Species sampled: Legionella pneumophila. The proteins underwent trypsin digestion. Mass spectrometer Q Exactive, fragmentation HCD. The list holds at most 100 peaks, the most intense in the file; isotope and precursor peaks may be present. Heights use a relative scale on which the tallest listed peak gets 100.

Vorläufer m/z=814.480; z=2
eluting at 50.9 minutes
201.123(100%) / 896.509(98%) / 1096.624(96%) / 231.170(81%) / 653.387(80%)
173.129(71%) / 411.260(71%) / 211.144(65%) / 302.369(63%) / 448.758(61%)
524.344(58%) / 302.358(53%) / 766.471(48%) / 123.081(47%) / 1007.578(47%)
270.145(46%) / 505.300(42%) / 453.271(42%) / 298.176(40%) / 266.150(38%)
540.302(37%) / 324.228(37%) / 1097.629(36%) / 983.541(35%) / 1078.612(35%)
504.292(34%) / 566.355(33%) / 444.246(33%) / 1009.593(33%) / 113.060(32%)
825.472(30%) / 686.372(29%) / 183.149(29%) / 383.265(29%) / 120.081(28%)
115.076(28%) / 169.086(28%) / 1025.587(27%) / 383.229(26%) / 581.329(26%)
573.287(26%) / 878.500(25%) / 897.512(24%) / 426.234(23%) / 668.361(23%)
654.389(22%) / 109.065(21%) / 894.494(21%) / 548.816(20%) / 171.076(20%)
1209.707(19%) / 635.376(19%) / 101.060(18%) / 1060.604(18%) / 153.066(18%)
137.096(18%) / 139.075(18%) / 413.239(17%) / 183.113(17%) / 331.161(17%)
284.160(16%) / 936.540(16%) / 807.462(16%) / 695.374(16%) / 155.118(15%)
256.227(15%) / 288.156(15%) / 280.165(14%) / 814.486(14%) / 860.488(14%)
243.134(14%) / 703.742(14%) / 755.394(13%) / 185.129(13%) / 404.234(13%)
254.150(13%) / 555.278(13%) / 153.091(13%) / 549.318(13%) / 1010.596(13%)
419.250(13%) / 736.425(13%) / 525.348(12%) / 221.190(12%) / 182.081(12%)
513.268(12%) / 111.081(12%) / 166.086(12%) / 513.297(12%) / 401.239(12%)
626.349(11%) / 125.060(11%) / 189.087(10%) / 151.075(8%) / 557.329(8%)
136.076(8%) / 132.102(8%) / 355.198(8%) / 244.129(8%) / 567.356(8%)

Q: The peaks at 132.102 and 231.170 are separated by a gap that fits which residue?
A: With a residue mass of 99.068, valine (V) matches the gap of 99.068.

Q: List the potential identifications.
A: ISPLIELSTAALSTVL
Estimated confidence: almost certain

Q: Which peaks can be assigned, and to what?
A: 132.102: y1, 173.129: a2, 183.113: b2-18, 201.123: b2, 231.170: y2, 244.129: TAA internal, 270.145: STV-18 internal, 280.165: b3-18, 288.156: STV internal, 298.176: b3, 324.228: PLI internal, 331.161: STAA internal, 383.265: a4, 401.239: y4-18, 411.260: b4, 419.250: y4, 453.271: PLIE internal, 524.344: b5, 525.348: b5 isotope, 566.355: PLIEL internal, 567.356: PLIEL internal isotope, 635.376: b6-18, 653.387: b6, 654.389: b6 isotope, 766.471: b7, 936.540: b9-18, 1007.578: b10-18, 1025.587: b10, 1078.612: b11-18, 1096.624: b11, 1097.629: b11 isotope, 1209.707: b12

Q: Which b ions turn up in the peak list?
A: b2, b3, b4, b5, b6, b7, b10, b11 and b12.

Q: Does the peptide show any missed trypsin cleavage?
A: Missed sites: 0.